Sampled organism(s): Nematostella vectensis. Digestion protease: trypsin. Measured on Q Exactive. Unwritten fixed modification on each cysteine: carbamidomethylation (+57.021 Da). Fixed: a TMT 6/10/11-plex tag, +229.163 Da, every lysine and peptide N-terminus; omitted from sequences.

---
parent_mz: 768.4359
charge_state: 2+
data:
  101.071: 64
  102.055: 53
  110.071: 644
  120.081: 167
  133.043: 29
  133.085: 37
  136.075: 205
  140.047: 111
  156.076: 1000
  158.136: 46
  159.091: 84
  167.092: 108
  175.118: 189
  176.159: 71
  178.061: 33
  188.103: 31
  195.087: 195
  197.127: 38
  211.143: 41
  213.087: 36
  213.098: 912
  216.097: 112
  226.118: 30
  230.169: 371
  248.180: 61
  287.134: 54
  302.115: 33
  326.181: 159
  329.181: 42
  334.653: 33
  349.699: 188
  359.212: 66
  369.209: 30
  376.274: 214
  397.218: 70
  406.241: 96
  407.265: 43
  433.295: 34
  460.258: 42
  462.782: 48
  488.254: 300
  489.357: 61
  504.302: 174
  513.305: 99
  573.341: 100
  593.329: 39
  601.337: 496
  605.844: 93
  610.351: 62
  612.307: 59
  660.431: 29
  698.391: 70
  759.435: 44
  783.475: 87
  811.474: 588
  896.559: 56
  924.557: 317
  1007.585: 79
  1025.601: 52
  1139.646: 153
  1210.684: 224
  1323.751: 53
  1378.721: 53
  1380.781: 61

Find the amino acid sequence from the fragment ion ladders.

Precursor m/z 768.4359 at 2+ works out to 1534.857 Da neutral mass.

y ions, from the C-terminus, starting at water plus a proton (19.018):
y1 156.076: +137.058 = H
y2 213.098: +57.022 = G
y3 326.181: +113.083 = L/I
y4 397.218: +71.037 = A
y6 612.307: +215.089 = a gap, perhaps N + T, or Q + S
From the last y ion up to MH+: 923.56 = a stretch of undetermined residues

From the N-terminus, the b series, with one proton (1.007) as its origin:
b1 359.212: +358.205 = E with the terminal +229.16
b2 488.254: +129.042 = E
b3 601.337: +113.083 = L/I
b4 698.391: +97.054 = P
b5 811.474: +113.083 = L/I
b6 924.557: +113.083 = L/I
b7 1025.601: +101.044 = T
b8 1139.646: +114.045 = N
b9 1210.684: +71.038 = A
b11 1380.781: +170.097 = a gap, perhaps A + V, or G + L/I
From the last b ion up to MH+ less water: 137.07 = H

This spectrum was matched to EELPLITNALGH, which has a computed mass of 1534.856 Da. The masses do not tell L from I, so that choice is not read from the ladders.

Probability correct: 99%
Peak assignments: 156.076 -> y1; 213.098 -> y2; 110.071 -> imm(H); 811.474 -> b5; 601.337 -> b3; 230.169 -> cleaved tag; 924.557 -> b6; 488.254 -> b2; 1210.684 -> b9; 195.087 -> y2-H2O; 326.181 -> y3; 1139.646 -> b8; 216.097 -> int TN; 573.341 -> a3; 783.475 -> a5; 1007.585 -> b7-H2O; 397.218 -> y4; 698.391 -> b4; 359.212 -> b1; 610.351 -> int PLITNA; 1380.781 -> b11; 612.307 -> y6; 896.559 -> a6; 287.134 -> int TNA; 102.055 -> imm(E); 1025.601 -> b7; 460.258 -> a2; 329.181 -> int ITN; 211.143 -> int LP; 188.103 -> int TN-CO